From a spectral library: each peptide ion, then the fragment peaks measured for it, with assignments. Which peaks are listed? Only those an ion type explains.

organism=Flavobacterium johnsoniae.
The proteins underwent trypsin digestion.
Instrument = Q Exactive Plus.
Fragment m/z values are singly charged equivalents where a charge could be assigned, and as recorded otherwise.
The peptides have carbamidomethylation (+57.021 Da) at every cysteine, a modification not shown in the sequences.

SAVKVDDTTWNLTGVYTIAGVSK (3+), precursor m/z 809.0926
[187.144,100](internal LT-28)  [200.139,9](internal NL-28)  [215.139,29](internal LT)  [228.134,10](internal NL)  [228.171,7](internal VK)
[234.145,17](y2)  [258.144,7](b3)  [301.129,17](internal WN)  [333.213,7](y3)  [390.235,26](y4)
[450.227,7](b9-18^2)  [461.272,25](y5)  [485.308,10](b5)  [574.357,10](y6)  [600.335,9](b6)
[653.354,13](y13-17^2)  [675.405,24](y7)  [715.365,10](b7)  [838.469,77](y8)  [899.443,38](b9-18)
[917.462,49](b9)  [937.536,15](y9)  [994.558,91](y10)  [1095.604,87](y11)  [1103.538,12](b10)
[1217.573,31](b11)  [1322.741,7](y13)  [1330.663,14](b12)
How sure: high